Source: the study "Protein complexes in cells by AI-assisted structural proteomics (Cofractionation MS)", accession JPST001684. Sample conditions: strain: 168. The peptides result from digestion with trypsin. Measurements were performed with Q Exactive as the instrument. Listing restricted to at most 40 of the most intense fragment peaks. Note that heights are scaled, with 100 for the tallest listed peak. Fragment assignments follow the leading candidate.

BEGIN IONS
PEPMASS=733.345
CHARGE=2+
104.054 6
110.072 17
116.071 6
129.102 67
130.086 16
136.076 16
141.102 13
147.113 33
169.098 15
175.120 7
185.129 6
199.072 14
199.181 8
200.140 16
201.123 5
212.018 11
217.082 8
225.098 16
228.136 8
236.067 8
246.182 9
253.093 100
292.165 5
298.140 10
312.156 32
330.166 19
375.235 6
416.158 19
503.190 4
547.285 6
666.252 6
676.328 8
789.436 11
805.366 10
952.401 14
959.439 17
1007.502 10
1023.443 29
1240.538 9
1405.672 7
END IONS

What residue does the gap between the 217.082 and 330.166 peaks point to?
Gap 113.084: leucine or isoleucine (L/I), residue mass 113.084.

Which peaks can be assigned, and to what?
- 175.12: y1
- 375.24: y3
- 547.29: y5
- 676.33: y6
- 805.37: y7
- 952.40: y8
- 1023.44: y9
- 217.08: b2
- 330.17: b3
- 959.44: y9-CH4SO
- 199.07: b2-H2O
- 312.16: b3-H2O
- 104.05: immonium M

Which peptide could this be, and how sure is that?
ESLIAM[+15.9949]EEGDSLR, high

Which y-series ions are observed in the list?
y1, y3, y5, y6, y7, y8 and y9.

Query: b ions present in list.
b2 and b3.